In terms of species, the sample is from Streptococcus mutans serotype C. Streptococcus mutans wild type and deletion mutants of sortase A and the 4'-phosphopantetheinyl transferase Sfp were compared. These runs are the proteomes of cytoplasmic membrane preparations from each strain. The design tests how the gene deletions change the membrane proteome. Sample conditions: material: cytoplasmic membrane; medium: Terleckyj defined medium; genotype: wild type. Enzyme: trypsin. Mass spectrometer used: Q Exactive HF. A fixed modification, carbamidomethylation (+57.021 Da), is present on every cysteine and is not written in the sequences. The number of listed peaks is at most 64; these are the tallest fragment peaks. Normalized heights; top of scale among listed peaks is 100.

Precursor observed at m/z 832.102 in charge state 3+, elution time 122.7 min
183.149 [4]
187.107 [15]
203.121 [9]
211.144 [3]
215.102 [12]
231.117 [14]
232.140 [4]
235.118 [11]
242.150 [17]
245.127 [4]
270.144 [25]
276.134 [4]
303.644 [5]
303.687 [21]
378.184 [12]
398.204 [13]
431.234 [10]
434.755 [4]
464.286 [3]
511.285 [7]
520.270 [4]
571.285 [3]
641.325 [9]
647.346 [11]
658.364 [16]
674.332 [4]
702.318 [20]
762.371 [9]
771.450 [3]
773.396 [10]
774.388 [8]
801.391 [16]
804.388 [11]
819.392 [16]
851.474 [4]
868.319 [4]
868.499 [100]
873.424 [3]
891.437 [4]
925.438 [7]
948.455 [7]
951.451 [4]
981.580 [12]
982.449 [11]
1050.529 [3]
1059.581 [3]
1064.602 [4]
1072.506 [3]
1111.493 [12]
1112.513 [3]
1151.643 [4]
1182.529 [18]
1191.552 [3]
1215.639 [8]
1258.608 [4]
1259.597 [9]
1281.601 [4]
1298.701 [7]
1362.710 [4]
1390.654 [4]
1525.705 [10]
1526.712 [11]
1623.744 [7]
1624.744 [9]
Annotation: 232.140 y2+ +GR, 431.234 y4+ +AQ, 658.364 y6+ +NL, 771.450 y7+ +L, 868.499 y8+ +P, 434.755 y8++, 981.580 y9+ +L, 1215.639 y11+ +SM[Oxidation], 1362.710 y12+ +F, 231.117 b2+ +VM, 378.184 b3+ +F, 891.437 b9+, 641.325 y6-NH3+, 851.474 y8-NH3+, 1050.529 y20-NH3++, 873.424 b9-H2O+, 203.121 a2+
Call: VMFLQGGASLQFSM[Oxidation]LPLNLAQGR
Confidence in the match: 0.99
Backbone bonds with an ion: 11 of 22
Source protein: Phosphoserine aminotransferase (serC, Q8DSV3)
Taxon: Streptococcus mutans
Order taken from the database: V1-M2, L4-S9, L10-Q11, S13-M14, N18-L19, A20-Q21, G22-R23